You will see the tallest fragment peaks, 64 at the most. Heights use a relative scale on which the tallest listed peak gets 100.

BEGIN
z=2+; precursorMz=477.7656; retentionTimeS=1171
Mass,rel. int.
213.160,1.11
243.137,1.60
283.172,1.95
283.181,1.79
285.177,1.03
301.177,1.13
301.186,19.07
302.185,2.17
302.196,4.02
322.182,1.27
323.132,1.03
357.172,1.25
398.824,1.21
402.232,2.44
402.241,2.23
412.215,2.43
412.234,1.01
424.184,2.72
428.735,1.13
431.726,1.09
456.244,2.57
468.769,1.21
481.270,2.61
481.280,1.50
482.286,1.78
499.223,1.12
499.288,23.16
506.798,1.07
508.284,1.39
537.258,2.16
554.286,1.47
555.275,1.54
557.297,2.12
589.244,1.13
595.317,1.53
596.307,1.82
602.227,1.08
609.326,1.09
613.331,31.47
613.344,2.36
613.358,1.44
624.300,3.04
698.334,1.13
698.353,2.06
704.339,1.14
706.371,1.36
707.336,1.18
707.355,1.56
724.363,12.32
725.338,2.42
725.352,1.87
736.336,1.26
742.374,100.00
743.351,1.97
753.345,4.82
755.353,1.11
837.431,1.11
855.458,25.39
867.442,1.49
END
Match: VIENPTPGK
Estimated probability: 0.99
Modifications: none; Formula: C42H71N11O14; Intensity explained: 74%; Bond coverage: 6 of 8; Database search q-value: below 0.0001; Stretches of unproven order: P7-K9
Identified fragments: y7 = 742.374, y6 = 613.331, y8 = 855.458, y5 = 499.288, y3 = 301.186, y7-H2O = 724.363, b4 = 456.244, y4 = 402.232, y7-NH3 = 725.352, y6-NH3 = 596.307, y6-H2O = 595.317, y5-H2O = 481.280, b2 = 213.160

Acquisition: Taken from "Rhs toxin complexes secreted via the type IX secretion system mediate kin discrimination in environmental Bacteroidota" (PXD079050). The sample was sourced from Chryseobacterium nematophagum. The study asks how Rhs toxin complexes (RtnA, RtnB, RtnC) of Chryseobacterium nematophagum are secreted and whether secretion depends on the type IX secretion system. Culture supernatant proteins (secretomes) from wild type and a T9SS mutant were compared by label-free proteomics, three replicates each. Experimental condition: material: culture supernatant (secreted proteins); genotype: wild type; time: overnight culture; extract: TCA precipitation. Digestion enzyme: trypsin. Source instrument: timsTOF HT.